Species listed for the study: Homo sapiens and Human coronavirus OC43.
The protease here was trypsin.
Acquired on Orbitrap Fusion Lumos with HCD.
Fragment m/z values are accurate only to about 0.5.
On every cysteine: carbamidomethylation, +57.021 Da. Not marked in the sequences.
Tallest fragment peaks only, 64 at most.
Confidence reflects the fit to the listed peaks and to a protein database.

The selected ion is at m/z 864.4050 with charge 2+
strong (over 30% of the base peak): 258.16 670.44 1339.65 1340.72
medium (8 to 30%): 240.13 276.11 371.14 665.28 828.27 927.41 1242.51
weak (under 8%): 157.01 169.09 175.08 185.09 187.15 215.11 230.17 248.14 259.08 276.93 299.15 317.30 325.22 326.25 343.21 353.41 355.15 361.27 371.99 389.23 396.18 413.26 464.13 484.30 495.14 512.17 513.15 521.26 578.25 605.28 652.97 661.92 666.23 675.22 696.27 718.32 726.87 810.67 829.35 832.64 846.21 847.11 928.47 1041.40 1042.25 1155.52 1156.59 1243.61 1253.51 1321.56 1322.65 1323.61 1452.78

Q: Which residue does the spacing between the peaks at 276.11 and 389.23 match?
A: The spacing comes out at 113.12. That corresponds to leucine or isoleucine (L/I), residue mass 113.08.

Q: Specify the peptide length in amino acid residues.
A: The peptide has 17 residues.

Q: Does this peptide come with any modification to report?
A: No reportable modification.

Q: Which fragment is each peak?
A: y5 521.26 | y6 578.25 | y7 665.28 | y8 828.27 | y9 927.41 | y10 1041.40 | y11 1155.52 | y12 1242.51 | y13 1339.65 | y13(2+) 670.44 | y14(2+) 726.87 | b3 276.11 | b4 389.23 | y10-18(2+) 512.17 | y13-18 1321.56 | y13-17 1322.65 | b3-18 258.16 | b4-18 371.14 | a3 248.14 | a4 361.27 | b4-18 iso1 371.99 | y7 iso1 666.23 | y8 iso1 829.35 | y9 iso1 928.47 | y10 iso1 1042.25 | y11 iso1 1156.59 | y12 iso1 1243.61 | y13 iso1 1340.72

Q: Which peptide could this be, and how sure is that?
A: SSTIPSNNVYSGGSMAR (99%)